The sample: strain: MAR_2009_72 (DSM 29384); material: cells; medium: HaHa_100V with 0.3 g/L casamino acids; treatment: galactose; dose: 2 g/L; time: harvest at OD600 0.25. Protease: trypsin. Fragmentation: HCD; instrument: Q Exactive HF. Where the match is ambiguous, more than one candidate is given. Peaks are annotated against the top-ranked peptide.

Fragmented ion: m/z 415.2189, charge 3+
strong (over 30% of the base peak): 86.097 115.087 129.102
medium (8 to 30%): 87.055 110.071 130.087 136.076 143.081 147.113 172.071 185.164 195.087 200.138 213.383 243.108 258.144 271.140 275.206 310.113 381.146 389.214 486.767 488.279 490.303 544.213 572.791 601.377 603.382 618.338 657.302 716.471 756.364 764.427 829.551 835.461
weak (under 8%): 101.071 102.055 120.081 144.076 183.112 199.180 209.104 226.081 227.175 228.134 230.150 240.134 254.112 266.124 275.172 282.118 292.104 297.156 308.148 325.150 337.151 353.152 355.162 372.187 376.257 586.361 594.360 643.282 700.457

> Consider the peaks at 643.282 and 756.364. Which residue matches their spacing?
The gap is 113.082, which matches leucine or isoleucine (L/I), residue mass 113.084.

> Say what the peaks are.
y(1): 147.113
y(2): 275.172
y(3): 389.214
y(4): 488.279
y(5): 601.377
y(6): 764.427
y(7): 835.461
y(8)^2: 486.767
y(10)^2: 572.791
b(6): 643.282
b(7): 756.364
y(1)-18: 129.102
y(1)-17: 130.087
y(2)-17: 258.144
y(3)-17: 372.187
b(3)-18: 254.112
int GHA: 266.124
int DGH: 310.113
imm. L/I: 86.097
imm. N: 87.055
imm. Q: 101.071
imm. H: 110.071
imm. Y: 136.076

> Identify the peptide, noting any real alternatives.
VDGHAYLVNQK
Reliability: 99%

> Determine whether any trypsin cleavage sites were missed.
Missed cleavages: none.

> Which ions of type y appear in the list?
y1, y2, y3, y4, y5, y6, y7, y8 and y10.